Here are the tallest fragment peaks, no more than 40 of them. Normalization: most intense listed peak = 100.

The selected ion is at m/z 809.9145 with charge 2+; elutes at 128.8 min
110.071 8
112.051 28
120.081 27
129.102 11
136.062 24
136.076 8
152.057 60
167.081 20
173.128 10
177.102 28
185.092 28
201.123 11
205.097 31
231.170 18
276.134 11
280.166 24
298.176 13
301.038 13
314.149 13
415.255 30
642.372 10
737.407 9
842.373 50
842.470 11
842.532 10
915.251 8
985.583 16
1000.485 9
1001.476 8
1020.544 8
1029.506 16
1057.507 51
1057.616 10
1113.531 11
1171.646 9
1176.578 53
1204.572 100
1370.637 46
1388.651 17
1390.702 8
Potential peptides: {"GFAGDDAPRAVFPSIV": 0.90}
Modifications: none | Mass error: -0.4 ppm | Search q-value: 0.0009 | Measured neutral mass: 1617.814 Da
What each peak is: 120.081 (imm. F) | 167.081 (internal PS-H2O) | 173.128 (internal SI-CO) | 177.102 (a2) | 185.092 (internal PS) | 201.123 (internal SI) | 205.097 (b2) | 231.170 (y2) | 276.134 (b3) | 280.166 (internal PSI-H2O) | 298.176 (internal PSI) | 415.255 (y4) | 985.583 (y9) | 1029.506 (a11) | 1057.507 (b11) | 1171.646 (y11) | 1176.578 (a12) | 1204.572 (b12) | 1370.637 (b14-H2O) | 1388.651 (b14)

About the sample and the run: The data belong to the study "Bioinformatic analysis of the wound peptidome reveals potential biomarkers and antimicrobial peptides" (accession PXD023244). Species: Homo sapiens. Protease treatment was omitted before the peptides were measured.